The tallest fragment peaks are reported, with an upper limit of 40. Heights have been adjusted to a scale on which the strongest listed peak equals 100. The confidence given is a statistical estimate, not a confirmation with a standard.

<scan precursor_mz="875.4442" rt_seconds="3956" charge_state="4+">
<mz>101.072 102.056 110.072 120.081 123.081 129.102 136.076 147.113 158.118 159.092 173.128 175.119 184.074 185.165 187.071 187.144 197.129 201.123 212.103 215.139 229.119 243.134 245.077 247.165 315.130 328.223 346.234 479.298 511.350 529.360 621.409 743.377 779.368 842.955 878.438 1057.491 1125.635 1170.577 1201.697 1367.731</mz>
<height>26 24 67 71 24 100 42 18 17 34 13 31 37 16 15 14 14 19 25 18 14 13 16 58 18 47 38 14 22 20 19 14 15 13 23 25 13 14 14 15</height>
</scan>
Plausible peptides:
1) ADQLKEWADLVDEEATGFINQDGFLTLFGKK (prob. 0.90)
Modifications: none
Intensity explained: 43%
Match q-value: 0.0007
Observed mass: 3497.748 Da
Order taken from the database: A1-D2, L4-D9, V11-T16, G17-I19, N20-Q21, D22-L27, F28-K30
Peaks accounted for:
ion	m/z
immonium Q	101.072
immonium E	102.056
immonium F	120.081
y1-H2O	129.102
y1	147.113
immonium W	159.092
b2	187.071
b3	315.130
internal LTL	328.223
y4	479.298
y15++	842.955
b9	1057.491
y10	1125.635
b10	1170.577
y12	1367.731

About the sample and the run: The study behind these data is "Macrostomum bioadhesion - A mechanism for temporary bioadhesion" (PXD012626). The material is from Macrostomum lignano. Conditions of this sample: strain: DV1. Proteolytic enzyme: trypsin. MS2 spectra: HCD, acquired on Q Exactive.